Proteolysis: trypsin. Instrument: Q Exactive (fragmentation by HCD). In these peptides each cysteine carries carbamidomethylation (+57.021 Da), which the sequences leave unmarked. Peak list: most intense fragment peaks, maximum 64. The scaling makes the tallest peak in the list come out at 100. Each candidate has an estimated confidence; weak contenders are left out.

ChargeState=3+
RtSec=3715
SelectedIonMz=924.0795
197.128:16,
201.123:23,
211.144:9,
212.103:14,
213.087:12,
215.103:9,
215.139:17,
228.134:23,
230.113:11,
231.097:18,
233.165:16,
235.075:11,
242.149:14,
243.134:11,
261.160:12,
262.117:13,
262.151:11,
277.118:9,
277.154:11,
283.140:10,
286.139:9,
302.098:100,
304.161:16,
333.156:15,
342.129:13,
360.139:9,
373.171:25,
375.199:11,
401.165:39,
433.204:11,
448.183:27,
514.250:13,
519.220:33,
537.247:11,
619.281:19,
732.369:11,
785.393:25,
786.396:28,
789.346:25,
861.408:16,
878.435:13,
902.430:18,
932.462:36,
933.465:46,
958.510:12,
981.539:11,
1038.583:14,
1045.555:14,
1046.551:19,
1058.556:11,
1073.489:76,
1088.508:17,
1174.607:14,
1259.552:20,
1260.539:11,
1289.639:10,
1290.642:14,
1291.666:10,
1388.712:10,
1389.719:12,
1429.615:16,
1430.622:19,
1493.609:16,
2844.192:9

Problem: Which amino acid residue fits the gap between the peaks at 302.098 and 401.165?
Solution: The distance between the peaks is 99.067, which fits the residue mass of valine (V), 99.068.

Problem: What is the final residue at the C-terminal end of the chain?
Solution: Arginine (R)

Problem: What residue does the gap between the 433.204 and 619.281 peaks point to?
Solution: Peak-to-peak difference 186.077; matches tryptophan (W), residue mass 186.079.

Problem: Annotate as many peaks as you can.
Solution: [(302.098, "b(3)"), (1073.489, "y(8)"), (401.165, "b(4)"), (373.171, "a(4)"), (1259.552, "y(10)"), (619.281, "y(4)"), (1430.622, "y(12)-CH4SO isotope"), (1429.615, "y(12)-CH4SO"), (304.161, "y(2)"), (861.408, "y(6)"), (1493.609, "y(12)"), (342.129, "internal EPD"), (514.250, "b(5)"), (433.204, "y(3)"), (732.369, "y(5)"), (537.247, "y(8) 2+"), (286.139, "internal ADV")]

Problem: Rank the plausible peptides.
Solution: DADVIYTDVWVSM(ox)GEPDEIWEER
P(correct): 0.99

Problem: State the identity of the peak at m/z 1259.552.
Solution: At m/z 1259.552 the ion is y(10), which denotes the last 10 residues (GEPDEIWEER), charge 1+.

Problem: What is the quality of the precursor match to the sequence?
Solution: The error is +1.8 ppm, given a calculated m/z of 924.0778.